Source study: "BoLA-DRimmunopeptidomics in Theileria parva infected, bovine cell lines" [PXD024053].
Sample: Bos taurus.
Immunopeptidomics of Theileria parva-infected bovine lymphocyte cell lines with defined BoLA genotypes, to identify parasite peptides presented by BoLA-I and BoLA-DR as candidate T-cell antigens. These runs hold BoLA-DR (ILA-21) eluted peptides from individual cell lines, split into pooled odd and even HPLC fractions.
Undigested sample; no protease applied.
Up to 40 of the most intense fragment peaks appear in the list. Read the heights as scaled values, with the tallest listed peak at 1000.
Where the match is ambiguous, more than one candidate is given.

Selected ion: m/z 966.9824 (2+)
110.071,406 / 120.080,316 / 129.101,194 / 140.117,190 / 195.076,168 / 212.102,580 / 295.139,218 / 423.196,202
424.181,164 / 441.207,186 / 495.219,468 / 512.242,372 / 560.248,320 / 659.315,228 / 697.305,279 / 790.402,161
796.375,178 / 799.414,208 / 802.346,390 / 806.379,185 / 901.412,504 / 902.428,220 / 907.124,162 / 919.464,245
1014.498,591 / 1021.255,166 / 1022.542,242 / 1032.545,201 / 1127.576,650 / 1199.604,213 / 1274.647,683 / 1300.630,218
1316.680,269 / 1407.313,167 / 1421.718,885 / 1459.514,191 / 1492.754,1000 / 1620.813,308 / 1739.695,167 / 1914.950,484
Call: NPTQAFFLLVNQHSMVS, probability 99%
Molecular formula: C87H133N23O25S
Theoretical neutral mass: 1931.9564 Da
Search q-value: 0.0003
Precursor neutral mass: 1931.950 Da
Peak labels: 560.25 = y5, 802.35 = y7 +NQ, 901.41 = y8 +V, 1014.50 = y9 +L, 1127.58 = y10 +L, 1274.65 = y11 +F, 1421.72 = y12 +F, 1492.75 = y13 +A, 1620.81 = y14 +Q, 212.10 = b2 +NP, 441.21 = b4 +TQ, 512.24 = b5 +A, 659.32 = b6 +F, 806.38 = b7 +F, 919.46 = b8 +L, 1032.55 = b9 +L, 799.41 = b14 2+, 195.08 = b2-NH3, 295.14 = b3-H2O, 424.18 = b4-NH3, 495.22 = b5-NH3, 902.43 = b8-NH3, 790.40 = b14-H2O 2+, 110.07 = H immonium, 120.08 = F immonium